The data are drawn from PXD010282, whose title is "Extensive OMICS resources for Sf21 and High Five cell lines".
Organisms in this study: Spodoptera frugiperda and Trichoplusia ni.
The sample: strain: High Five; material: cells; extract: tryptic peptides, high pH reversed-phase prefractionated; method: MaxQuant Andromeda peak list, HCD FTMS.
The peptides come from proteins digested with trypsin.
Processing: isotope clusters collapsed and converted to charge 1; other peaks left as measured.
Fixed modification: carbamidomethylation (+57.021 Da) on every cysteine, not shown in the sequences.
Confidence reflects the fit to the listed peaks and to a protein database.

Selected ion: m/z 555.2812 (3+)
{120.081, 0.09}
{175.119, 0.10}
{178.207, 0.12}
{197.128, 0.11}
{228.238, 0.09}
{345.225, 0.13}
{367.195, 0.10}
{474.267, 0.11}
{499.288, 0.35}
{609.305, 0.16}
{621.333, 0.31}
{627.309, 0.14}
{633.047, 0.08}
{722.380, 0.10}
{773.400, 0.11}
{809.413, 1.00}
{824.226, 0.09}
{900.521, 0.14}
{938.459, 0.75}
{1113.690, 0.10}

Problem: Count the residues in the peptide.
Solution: 15 amino acid residues.

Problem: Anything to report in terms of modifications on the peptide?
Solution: Nope.

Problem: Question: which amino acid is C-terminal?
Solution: That is arginine (R).

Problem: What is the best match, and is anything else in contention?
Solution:
#1 QAALDQVESTFEGLR (0.99)

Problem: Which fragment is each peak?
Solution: 809.41 (y7), 938.46 (y8), 621.33 (y5), 609.31 (b6-H2O), 627.31 (b6), 345.23 (y3), 474.27 (y4), 722.38 (y6), 175.12 (y1), 367.20 (b4-NH3), 120.08 (immonium F)

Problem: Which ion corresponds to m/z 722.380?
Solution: m/z 722.380 is labelled y6, which refers to the last 6 residues (TFEGLR), charge 1+.

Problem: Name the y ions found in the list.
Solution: y1, y3, y4, y5, y6, y7 and y8.

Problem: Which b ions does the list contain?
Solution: b6.

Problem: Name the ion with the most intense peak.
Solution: The peak at m/z 809.413 is assigned to y7, which represents the last 7 residues (STFEGLR), charge 1+.